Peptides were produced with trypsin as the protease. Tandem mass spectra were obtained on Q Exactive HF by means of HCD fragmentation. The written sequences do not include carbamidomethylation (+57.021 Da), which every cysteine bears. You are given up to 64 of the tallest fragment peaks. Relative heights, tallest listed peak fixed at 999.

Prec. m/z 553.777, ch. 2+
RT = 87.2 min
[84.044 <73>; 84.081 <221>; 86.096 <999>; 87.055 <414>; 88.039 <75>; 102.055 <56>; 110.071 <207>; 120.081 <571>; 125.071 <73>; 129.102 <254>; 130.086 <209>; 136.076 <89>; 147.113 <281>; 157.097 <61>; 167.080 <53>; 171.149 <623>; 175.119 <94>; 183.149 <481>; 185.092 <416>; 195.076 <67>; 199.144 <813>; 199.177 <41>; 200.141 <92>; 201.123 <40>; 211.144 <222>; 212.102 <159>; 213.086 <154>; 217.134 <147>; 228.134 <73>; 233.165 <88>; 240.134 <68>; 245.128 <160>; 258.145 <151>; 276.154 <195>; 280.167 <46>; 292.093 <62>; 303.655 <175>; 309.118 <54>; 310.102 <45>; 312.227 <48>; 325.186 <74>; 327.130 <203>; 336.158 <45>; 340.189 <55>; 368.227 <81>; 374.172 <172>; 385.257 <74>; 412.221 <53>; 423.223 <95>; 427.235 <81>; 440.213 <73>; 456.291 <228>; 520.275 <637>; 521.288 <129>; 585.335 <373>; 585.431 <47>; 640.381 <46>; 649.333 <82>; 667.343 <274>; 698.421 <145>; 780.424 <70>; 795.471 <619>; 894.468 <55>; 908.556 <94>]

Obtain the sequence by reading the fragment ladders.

The 2+ precursor at m/z 553.777 corresponds to a neutral mass of 1105.539 Da.

Series: y; read from: C-terminus; start: water plus a proton (19.018):
y1 147.113: +128.095 = K
y2 276.154: +129.041 = E
y3 423.223: +147.069 = F
y4 520.275: +97.052 = P
y5 667.343: +147.068 = F
y6 780.424: +113.081 = L/I
y7 894.468: +114.044 = N
Interval from the last y ion to the full peptide (MH+): 212.08 = a gap that could be D + P

b ions, from the N-terminus, starting at a proton (1.007):
b2 213.086: +212.079 = a gap that could be D + P
b3 327.130: +114.044 = N
b4 440.213: +113.083 = L/I

Sequence with mass gaps: <gap 212.079>NLFPFEK. Read L as L or I.

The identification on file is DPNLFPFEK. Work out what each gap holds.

DP accounts for the 212.079 gap (calc. 212.080).
The peptide's calculated mass is 1105.544 Da.

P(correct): 99%
What each peak is: imm. E-18 at 84.044 | imm. K-17 at 84.081 | imm. L/I at 86.096 | imm. N at 87.055 | a1 at 88.039 | imm. E at 102.055 | imm. F at 120.081 | y1-18 at 129.102 | y1-17 at 130.086 | y1 at 147.113 | a2 at 185.092 | b2-18 at 195.076 | b2 at 213.086 | y2-18 at 258.145 | y2 at 276.154 | b3-18 at 309.118 | b3-17 at 310.102 | int PNL at 325.186 | b3 at 327.130 | int PFE at 374.172 | y3 at 423.223 | b4 at 440.213 | y4 at 520.275 | y5-18 at 649.333 | y5 at 667.343 | y6 at 780.424 | y7 at 894.468
Probable co-eluting peptide: VVLPIEAPIR (2+, m/z 553.85): y1 at 175.119 | b2 at 199.144 | b3 at 312.227 | y3 at 385.257 | y4 at 456.291 | y5 at 585.335 | y6 at 698.421 | y7 at 795.471 | y8 at 908.556